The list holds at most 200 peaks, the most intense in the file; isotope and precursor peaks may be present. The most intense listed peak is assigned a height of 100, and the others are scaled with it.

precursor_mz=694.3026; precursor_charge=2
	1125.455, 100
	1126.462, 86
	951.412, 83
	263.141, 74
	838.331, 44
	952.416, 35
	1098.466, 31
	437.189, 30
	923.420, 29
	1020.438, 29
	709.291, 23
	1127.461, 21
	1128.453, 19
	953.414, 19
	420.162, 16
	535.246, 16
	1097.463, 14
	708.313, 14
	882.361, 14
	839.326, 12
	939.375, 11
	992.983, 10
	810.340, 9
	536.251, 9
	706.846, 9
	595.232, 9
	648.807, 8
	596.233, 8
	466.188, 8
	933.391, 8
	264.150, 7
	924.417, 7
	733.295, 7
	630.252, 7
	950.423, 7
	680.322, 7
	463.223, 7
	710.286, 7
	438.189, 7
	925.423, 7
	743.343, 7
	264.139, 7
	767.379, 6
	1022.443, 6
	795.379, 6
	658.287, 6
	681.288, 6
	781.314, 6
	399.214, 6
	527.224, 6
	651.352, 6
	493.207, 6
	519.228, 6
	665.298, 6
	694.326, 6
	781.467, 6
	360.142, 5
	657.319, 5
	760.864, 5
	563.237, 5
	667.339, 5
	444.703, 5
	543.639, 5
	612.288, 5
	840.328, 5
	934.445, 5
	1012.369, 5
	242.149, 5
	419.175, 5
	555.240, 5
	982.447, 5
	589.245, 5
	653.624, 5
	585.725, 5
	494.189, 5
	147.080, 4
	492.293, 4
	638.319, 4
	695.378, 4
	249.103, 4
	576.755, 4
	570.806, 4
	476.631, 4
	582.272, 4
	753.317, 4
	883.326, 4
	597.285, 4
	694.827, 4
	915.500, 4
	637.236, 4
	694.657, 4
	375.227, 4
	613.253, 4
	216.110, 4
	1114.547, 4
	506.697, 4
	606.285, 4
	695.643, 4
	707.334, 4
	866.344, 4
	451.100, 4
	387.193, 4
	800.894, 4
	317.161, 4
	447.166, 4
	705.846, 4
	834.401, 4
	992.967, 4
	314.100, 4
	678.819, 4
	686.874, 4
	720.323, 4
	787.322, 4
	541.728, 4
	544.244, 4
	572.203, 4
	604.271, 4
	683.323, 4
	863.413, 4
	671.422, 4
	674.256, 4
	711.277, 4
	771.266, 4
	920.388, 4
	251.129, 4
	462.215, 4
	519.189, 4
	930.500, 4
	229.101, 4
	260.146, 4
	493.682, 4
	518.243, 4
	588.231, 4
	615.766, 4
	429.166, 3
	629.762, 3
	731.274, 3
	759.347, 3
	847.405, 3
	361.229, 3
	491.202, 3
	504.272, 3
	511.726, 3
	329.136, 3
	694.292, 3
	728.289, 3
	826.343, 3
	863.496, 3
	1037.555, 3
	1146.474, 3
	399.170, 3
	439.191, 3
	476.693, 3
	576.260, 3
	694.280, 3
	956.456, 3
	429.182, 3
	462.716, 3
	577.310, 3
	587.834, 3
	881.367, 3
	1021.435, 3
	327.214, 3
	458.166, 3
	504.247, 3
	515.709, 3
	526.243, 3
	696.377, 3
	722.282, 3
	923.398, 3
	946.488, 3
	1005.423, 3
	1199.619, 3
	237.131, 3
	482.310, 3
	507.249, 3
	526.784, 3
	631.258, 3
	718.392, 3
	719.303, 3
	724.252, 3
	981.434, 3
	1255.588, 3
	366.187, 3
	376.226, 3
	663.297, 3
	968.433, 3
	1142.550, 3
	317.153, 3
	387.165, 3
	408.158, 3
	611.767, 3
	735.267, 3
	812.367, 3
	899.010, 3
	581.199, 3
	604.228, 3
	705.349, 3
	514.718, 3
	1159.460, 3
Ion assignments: 216.110 is a2; 263.141 is y2; 419.175 is y3-H2O; 437.189 is y3; 438.189 is y3 isotope; 439.191 is y3 2nd isotope; 466.188 is internal GPHC[+71.0371]; 507.249 is a5; 535.246 is b5; 536.251 is b5 isotope; 544.244 is y8 2+; 563.237 is b9 2+; 611.767 is b10 2+; 709.291 is b6; 810.340 is a7; 838.331 is b7; 923.420 is a8; 924.417 is a8 isotope; 925.423 is a8 2nd isotope; 933.391 is b8-H2O; 951.412 is b8; 952.416 is b8 isotope; 953.414 is b8 2nd isotope; 1125.455 is b9; 1126.462 is b9 isotope; 1127.461 is b9 2nd isotope
Peptide matches:
1. GWGPHC[+71.0371]EIC[+71.0371]PF (confidence 98%)
Mods: propionamide on C6 and propionamide on C9
Elemental formula: C63H86N16O16S2
Theoretical neutral mass: 1386.5849 Da
Precursor error: +4.1 ppm
Cleavages seen: 7 of 10
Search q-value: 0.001
From protein: Fibrillin-1 (FBN1, P35555)
Location: 2370-2380
Species: Homo sapiens
Residues the ladder does not order: G1-G3, P4-H5

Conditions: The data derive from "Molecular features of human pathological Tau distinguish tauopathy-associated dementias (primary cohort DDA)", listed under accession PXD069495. The biological source of the sample is Homo sapiens. Sample conditions: material: cerebral cortex; clinical group: chronic traumatic encephalopathy; extract: sarkosyl-insoluble fraction. Cleavage enzyme: trypsin. Data were collected on timsTOF Pro.